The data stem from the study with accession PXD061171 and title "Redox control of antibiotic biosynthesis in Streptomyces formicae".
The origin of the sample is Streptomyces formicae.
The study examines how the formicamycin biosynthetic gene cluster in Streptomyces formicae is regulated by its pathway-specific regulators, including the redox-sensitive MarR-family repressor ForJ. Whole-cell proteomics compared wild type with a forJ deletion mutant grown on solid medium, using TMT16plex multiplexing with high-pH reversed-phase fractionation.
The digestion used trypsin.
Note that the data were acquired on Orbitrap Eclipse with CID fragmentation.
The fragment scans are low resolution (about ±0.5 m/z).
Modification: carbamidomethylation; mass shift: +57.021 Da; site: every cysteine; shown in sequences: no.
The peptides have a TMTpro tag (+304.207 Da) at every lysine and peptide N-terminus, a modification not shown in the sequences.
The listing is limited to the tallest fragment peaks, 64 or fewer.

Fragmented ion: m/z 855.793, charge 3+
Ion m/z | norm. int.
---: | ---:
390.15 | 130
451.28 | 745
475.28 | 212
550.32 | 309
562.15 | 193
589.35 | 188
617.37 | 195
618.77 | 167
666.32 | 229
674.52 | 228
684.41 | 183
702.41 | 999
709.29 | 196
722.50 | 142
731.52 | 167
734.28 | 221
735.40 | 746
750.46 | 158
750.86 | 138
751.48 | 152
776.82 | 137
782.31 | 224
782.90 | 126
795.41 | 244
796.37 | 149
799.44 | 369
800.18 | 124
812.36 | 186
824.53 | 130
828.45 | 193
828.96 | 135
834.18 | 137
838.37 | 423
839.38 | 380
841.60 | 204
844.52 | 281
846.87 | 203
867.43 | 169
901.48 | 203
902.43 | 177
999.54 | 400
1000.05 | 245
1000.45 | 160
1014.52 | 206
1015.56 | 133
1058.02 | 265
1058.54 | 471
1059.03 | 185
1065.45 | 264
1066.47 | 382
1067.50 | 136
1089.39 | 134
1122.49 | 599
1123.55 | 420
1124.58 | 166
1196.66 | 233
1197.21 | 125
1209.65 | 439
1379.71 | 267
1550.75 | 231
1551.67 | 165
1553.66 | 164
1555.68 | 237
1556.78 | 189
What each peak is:
m/z 451.28: b6++
m/z 589.35: a3+
m/z 617.37: b3+
m/z 618.77: y11++
m/z 666.32: b11++
m/z 722.50: b12++
m/z 731.52: b4+
m/z 750.46: y6+
m/z 750.86: b13++
m/z 776.82: y15++
m/z 799.44: b14++
m/z 844.52: b5+
m/z 901.48: b6+
m/z 1014.52: b7+
m/z 1015.56: b7+ isotope
m/z 1065.45: y9+
m/z 1122.49: y10+
m/z 1123.55: y10+ isotope
Best candidate: NVVNIGIGGSDLGPAM[+15.9949]AYEVLR - probable
Molecular formula: C106[13C]7H186N28[15N]2O35S; Intensity explained: 29%; Cleavages seen: 10 of 21; From protein: Glucose-6-phosphate isomerase (pgi, A0A291Q622); Residues: 151-172; Residues the ladder does not order: N1-V3, G8-D11, A15-M16, A17-R22